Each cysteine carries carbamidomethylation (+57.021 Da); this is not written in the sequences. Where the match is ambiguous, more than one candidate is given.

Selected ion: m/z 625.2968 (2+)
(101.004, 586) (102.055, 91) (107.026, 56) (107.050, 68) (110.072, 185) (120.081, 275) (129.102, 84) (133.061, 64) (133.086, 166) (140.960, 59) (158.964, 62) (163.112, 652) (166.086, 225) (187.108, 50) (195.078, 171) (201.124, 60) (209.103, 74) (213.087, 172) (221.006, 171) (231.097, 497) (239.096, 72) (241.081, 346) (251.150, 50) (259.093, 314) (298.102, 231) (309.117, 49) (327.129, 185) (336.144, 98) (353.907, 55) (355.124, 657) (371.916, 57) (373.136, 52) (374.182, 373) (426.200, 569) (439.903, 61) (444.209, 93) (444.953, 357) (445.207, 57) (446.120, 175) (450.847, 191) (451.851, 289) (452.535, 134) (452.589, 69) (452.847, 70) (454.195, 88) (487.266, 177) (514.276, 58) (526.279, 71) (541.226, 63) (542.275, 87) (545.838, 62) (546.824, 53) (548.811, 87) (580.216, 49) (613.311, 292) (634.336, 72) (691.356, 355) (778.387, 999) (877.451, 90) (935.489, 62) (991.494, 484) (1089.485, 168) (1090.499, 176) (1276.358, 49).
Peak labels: y1 +F (166.09) | y3 +HA (374.18) | y4 +L (487.27) | y5 +F (634.34) | y6 +G (691.36) | y7 +S (778.39) | y8 +V (877.45) | y10 +GG (991.49) | b2 +EE (259.09) | b4 +GG (373.14) | b2-H2O (241.08) | b3-H2O (298.10) | b4-H2O (355.12) | b5-H2O (454.20) | b6-H2O (541.23) | a1 (102.06) | a2 (231.10) | int. VS (187.11) | int. HA (209.10) | int. LH (251.15) | immonium H (110.07) | immonium F (120.08)
Peptide call: EEGGVSGFLHAF
Match probability: 99%
Modified residues: none; Precursor mass error: +1.2 ppm; Matched intensity: 48%; Protein match: C2 domain-containing protein 5 (C2CD5, Q86YS7); Position in protein: 908-919; Residues the ladder does not order: H10-A11

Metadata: Taxonomy: Homo sapiens. Experimental condition: extract: multidrug inhibitor bead kinase enrichment; method: 2 m monolithic silica-C18 column, Q Exactive. Peptide fragmentation: HCD.